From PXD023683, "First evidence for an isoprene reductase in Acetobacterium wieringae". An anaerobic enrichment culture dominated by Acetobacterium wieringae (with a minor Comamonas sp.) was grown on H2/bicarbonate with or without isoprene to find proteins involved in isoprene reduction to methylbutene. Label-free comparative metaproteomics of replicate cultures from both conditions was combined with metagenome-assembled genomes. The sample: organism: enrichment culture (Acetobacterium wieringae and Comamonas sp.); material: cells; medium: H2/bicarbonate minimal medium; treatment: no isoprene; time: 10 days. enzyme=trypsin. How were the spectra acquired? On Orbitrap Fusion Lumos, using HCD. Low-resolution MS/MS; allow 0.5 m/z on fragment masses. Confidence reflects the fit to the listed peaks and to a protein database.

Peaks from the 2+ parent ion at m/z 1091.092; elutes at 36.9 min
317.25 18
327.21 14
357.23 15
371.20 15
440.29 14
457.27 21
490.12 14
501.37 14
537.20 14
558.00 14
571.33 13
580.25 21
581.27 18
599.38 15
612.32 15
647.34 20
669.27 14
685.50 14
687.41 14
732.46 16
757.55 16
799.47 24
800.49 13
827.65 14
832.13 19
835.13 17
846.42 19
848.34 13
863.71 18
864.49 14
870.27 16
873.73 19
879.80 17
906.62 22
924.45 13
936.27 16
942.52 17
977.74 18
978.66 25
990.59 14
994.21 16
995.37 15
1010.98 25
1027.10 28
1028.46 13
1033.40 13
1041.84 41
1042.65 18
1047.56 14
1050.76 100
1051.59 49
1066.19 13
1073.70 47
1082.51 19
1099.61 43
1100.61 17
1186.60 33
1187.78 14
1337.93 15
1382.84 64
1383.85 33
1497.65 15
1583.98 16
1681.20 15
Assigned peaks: 1382.84 -> y14 | 1099.61 -> y11 | 1186.60 -> y12 | 1383.85 -> y14 iso1 | 978.66 -> b9-NH3 | 799.47 -> b7 | 457.27 -> a4 | 317.25 -> y3 | 1100.61 -> y11 iso1 | 1583.98 -> y16 | 371.20 -> b3 | 599.38 -> y6-NH3 | 501.37 -> y5 | 1187.78 -> y12 iso1 | 685.50 -> b6 | 687.41 -> y7 | 800.49 -> y8
Best match: EKLNLSNPVSPDSIADLAAVK - 0.99
Calculated mass: 2180.1689 Da
Explained intensity: 30%
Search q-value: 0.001
Precursor neutral mass: 2180.169 Da
Residues whose order the peaks leave open: E1-L3, N4-L5, P8-V9, P11-S13, A15-D16, L17-A18, A19-K21